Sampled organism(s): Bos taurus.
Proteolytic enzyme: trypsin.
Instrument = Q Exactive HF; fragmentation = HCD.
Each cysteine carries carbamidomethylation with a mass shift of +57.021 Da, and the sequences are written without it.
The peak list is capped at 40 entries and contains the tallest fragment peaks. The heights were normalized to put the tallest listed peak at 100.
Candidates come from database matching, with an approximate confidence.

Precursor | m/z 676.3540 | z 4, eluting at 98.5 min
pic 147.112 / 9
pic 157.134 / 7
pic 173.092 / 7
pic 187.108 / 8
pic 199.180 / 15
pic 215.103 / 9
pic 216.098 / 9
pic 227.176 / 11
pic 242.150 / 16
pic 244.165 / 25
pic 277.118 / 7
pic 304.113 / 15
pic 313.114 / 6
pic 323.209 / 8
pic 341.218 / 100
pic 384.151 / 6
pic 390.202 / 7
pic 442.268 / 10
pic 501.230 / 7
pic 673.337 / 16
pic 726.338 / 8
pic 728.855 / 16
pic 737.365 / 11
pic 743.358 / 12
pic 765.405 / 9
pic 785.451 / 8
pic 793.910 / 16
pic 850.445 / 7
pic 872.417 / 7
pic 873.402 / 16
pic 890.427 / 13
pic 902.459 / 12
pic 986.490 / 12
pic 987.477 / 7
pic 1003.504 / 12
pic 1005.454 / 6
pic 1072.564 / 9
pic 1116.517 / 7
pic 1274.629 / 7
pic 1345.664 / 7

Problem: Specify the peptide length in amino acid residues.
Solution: A total of 24 residues.

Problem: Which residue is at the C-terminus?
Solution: Lysine, K.

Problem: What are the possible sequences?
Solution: {"VDNTAIEFLLLQASDGIHHWTPPK": 0.99}

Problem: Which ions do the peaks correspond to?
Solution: 147.112 [y1], 173.092 [int TA], 187.108 [a2], 199.180 [int LL-CO], 215.103 [b2], 216.098 [int NT], 227.176 [int LL], 242.150 [int LQ], 244.165 [y2], 277.118 [int EF], 323.209 [y3-H2O], 341.218 [y3], 390.202 [int IEF], 442.268 [y4], 501.230 [b5], 673.337 [y12^2+], 728.855 [y13-NH3^2+], 737.365 [y13^2+], 743.358 [b7], 765.405 [y6], 793.910 [y14^2+], 850.445 [y15^2+], 872.417 [b8-H2O], 873.402 [b8-NH3], 890.427 [b8], 902.459 [y7], 986.490 [b9-NH3], 1003.504 [b9], 1072.564 [y9], 1274.629 [y11], 1345.664 [y12]